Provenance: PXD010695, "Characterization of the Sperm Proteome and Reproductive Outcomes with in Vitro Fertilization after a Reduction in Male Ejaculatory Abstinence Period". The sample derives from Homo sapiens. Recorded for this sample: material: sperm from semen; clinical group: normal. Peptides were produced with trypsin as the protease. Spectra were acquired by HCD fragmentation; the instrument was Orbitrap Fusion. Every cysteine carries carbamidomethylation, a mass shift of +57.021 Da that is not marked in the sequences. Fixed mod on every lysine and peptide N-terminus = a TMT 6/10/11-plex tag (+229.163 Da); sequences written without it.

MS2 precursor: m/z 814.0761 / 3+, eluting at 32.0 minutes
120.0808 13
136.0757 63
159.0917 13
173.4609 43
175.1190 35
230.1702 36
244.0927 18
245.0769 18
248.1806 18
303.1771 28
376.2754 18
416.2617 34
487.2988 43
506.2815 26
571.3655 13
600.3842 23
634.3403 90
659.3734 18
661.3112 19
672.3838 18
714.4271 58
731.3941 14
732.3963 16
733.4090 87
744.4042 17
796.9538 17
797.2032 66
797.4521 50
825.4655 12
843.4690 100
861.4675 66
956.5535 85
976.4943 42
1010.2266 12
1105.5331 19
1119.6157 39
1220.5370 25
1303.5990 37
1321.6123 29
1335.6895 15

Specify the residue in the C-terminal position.
Residue: arginine (R).

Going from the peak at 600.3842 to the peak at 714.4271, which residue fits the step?
The spacing of 114.0429 matches asparagine (N), whose residue mass is 114.0429.

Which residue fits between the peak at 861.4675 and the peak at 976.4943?
Measured gap 115.0268 versus residue mass 115.0269: a match to aspartate (D).

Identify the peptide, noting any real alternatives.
{"FEQVQDEDTYLENLAIQR": "very strong"}

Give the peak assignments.
| m/z | ion |
|---|---|
| 120.0808 | immonium F |
| 136.0757 | immonium Y |
| 175.1190 | y1 |
| 230.1702 | whole tag |
| 244.0927 | int. QD |
| 245.0769 | int. DE |
| 303.1771 | y2 |
| 416.2617 | y3 |
| 487.2988 | y4 |
| 506.2815 | b2 |
| 600.3842 | y5 |
| 634.3403 | b3 |
| 714.4271 | y6 |
| 733.4090 | b4 |
| 825.4655 | y7-H2O |
| 843.4690 | y7 |
| 861.4675 | b5 |
| 956.5535 | y8 |
| 976.4943 | b6 |
| 1105.5331 | b7 |
| 1119.6157 | y9 |
| 1303.5990 | b9-H2O |
| 1321.6123 | b9 |
| 1335.6895 | y11 |

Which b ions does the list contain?
b2, b3, b4, b5, b6, b7 and b9.

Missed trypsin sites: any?
None present.